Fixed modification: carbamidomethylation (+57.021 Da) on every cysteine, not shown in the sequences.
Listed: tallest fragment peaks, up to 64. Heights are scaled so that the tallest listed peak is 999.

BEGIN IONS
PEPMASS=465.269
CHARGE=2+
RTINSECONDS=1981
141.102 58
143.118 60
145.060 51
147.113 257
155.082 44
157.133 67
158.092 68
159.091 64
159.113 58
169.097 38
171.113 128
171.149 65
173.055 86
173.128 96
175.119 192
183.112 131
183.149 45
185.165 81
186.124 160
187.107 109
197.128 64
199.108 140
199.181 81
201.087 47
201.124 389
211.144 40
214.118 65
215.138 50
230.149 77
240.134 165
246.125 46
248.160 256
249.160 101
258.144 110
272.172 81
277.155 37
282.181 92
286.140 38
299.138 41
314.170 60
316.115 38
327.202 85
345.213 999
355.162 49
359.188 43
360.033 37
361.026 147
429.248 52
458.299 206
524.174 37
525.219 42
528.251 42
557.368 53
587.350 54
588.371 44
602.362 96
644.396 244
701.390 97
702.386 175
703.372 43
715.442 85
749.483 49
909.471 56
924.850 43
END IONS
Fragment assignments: 147.113 [y1]; 248.160 [y2]; 345.213 [y3]; 458.299 [y4]; 557.368 [y5]; 644.396 [y6]; 173.055 [b2]; 286.140 [b3]; 230.149 [y2-H2O]; 327.202 [y3-H2O]; 355.162 [b4-H2O]; 145.060 [a2]; 258.144 [a3]
Putative IDs:
1. GDLSVLPTK	99%
Modifications: none
Molecular formula: C41H72N10O14
Backbone bonds with an ion: 7 of 8
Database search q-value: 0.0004
Cleavage: one end was not made by the enzyme
Residues the ladder does not order: G1-D2

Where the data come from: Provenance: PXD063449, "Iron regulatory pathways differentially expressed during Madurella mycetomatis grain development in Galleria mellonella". Biological source: Madurella mycetomatis. Sample conditions: strain: MM55; material: mycelia; treatment: iron limitation; time: 7 days; medium: iron-deplete yeast nitrogen base with glucose and glutamine, pH 6.5; extract: SDS lysate, FASP tryptic digest. The digesting enzyme was trypsin. Instrument: Q Exactive (fragmentation by HCD).